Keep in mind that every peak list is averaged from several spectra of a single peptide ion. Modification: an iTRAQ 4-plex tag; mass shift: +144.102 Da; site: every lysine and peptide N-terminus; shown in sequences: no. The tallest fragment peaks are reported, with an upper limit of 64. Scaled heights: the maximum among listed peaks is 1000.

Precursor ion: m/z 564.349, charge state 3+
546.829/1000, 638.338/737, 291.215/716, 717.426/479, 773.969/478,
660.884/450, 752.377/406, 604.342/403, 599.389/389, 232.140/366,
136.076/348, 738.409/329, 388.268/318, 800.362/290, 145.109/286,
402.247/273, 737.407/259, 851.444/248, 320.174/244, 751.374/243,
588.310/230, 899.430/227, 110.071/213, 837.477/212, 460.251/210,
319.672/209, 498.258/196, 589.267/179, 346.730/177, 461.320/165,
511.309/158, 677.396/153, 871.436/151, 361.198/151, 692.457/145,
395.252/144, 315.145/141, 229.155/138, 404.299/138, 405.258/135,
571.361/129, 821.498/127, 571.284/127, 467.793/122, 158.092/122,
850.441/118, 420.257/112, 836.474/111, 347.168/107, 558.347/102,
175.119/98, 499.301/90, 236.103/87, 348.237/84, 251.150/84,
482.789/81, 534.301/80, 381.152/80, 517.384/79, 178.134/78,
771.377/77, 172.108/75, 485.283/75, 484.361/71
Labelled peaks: 145.11 (cleaved tag), 291.22 (y1), 346.73 (y3^2+), 402.25 (y2-H2O), 420.26 (y2), 467.79 (y5^2+), 484.36 (b3), 511.31 (y6^2+), 546.83 (y7^2+), 558.35 (precursor-H2O^3+), 599.39 (b4), 604.34 (y8^2+), 660.88 (y9^2+), 692.46 (y3), 717.43 (y10^2+), 821.50 (y4)
Best hit: ILLDASLEKEK
ID confidence: confident
Modified residues: only the fixed ones
Molecular formula: C68[13C]9H135N16[15N]3O22
Theoretical neutral mass: 1690.0242 Da
Explained intensity: 36%
Cleavages seen: 10 of 10

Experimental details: Source organism: Plasmodium falciparum. Peptide fragmentation: HCD.